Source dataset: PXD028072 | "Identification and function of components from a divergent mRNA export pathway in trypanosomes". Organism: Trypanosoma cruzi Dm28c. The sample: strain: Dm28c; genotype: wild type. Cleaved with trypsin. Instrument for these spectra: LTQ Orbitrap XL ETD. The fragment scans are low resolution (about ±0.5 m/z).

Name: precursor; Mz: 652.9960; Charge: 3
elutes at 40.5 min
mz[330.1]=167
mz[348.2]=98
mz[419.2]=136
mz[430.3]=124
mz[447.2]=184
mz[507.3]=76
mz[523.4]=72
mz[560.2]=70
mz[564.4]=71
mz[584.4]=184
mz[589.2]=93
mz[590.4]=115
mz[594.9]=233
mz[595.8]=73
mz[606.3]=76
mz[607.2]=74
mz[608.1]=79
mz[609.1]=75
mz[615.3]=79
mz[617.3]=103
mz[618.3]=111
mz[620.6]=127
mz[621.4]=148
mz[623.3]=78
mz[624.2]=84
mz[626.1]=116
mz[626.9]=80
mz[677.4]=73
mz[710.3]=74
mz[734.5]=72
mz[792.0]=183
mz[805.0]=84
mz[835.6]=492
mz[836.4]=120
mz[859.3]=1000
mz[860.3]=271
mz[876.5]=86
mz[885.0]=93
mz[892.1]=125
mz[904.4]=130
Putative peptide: SSLSDNLNLHQSTGVGTAR (almost certain)
Theoretical neutral mass: 1955.9661 Da; Backbone bonds with an ion: 8 of 18; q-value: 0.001; Protein: VASt domain-containing protein (TCDM_07371, V5DAU6); Residues: 306-324; Protein's organism: Trypanosoma cruzi; Measured neutral mass: 1955.966 Da
Explained peaks: 835.6 = y_16 2+, 792.0 = y_15 2+, 330.1 = y_3-NH3, 892.1 = y_17 2+ or b_18 2+, 876.5 = y_9, 624.2 = y_18 3+, 507.3 = y_10 2+, 677.4 = y_13 2+, 734.5 = y_14 2+, 560.2 = y_6